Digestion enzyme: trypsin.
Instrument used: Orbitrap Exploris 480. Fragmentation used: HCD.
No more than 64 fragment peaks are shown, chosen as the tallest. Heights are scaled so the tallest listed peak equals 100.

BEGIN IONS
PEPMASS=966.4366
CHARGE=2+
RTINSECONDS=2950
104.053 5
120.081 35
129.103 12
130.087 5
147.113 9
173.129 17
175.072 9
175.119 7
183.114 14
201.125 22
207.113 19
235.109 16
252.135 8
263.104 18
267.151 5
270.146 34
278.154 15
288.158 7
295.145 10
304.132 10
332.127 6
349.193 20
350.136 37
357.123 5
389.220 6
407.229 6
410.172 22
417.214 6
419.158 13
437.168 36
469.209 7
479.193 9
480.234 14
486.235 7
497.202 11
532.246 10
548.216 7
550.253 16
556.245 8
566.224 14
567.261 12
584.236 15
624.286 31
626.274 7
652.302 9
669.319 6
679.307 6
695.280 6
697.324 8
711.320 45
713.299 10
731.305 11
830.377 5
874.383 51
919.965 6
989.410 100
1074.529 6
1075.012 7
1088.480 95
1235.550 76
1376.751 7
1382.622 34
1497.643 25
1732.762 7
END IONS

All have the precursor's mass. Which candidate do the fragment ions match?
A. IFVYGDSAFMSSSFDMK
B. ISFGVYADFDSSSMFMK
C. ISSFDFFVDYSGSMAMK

The answer is ISSFDFFVDYSGSMAMK, option C. A count of matched b and y ions gives 2 for A, 3 for B and 17 for C.

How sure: 99%
Assigned peaks: y1 +K (147.113) | y2 +M (278.154) | y3 +A (349.193) | y4 +M (480.234) | y5 +S (567.261) | y6 +G (624.286) | y7 +S (711.320) | y8 +Y (874.383) | y9 +D (989.410) | y10 +V (1088.480) | y11 +F (1235.550) | y12 +F (1382.622) | y13 +D (1497.643) | b2 +IS (201.125) | b3 +S (288.158) | b5 +FD (550.253) | b6 +F (697.324) | y1-H2O (129.103) | y1-NH3 (130.087) | b2-H2O (183.114) | b3-H2O (270.146) | b4-H2O (417.214) | b5-H2O (532.246) | b6-H2O (679.307) | a2 (173.129) | internal-SS (175.072) | internal-SF-CO (207.113) | internal-SF (235.109) | internal-FD (263.104) | internal-FF-CO (267.151) | internal-FF (295.145) | internal-SFD-H2O (332.127) | internal-SFD (350.136) | internal-FDF (410.172) | internal-SSFD (437.168) | internal-SFDF (497.202) | immonium M (104.053) | immonium F (120.081)